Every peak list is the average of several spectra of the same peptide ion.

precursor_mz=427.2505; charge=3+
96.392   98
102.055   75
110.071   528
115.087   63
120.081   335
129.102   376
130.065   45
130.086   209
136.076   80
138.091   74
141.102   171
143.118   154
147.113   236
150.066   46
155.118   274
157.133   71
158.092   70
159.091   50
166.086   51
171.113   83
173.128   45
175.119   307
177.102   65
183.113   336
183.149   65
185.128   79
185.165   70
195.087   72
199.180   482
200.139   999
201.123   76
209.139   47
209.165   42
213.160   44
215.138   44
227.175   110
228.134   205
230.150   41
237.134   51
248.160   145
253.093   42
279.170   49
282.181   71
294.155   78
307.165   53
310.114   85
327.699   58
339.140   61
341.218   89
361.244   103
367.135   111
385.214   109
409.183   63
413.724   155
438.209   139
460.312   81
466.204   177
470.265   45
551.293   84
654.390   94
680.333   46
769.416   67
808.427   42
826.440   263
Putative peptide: NLLLGN[Deamidated]GHVLTK
Reliability: 0.99
Close rivals: none close
Modifications: deamidation on N6
Formula: C57H98N16O17
Intensity explained: 62%
Peak assignments: 110.07 -> imm. H, 129.10 -> y1-H2O, 130.09 -> y1-NH3, 143.12 -> internal-LG-CO, 147.11 -> y1, 171.11 -> internal-LG, 185.17 -> internal-VL-CO, 195.09 -> internal-GH, 199.18 -> internal-LL-CO, 200.14 -> a2, 209.14 -> internal-HV-CO, 213.16 -> internal-VL, 215.14 -> internal-LT, 227.18 -> internal-LL, 228.13 -> b2, 230.15 -> y2-H2O, 237.13 -> internal-HV, 248.16 -> y2, 294.16 -> internal-GHV, 310.11 -> internal-N[Deamidated]GH, 327.70 -> y6++, 341.22 -> b3, 361.24 -> y3, 367.14 -> internal-GN[Deamidated]GH, 385.21 -> y7++, 409.18 -> internal-N[Deamidated]GHV, 413.72 -> y8++, 460.31 -> y4, 470.27 -> y9++, 654.39 -> y6, 769.42 -> y7, 808.43 -> y8-H2O, 826.44 -> y8

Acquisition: Taxonomy: Escherichia coli. Ion dissociation was performed by HCD.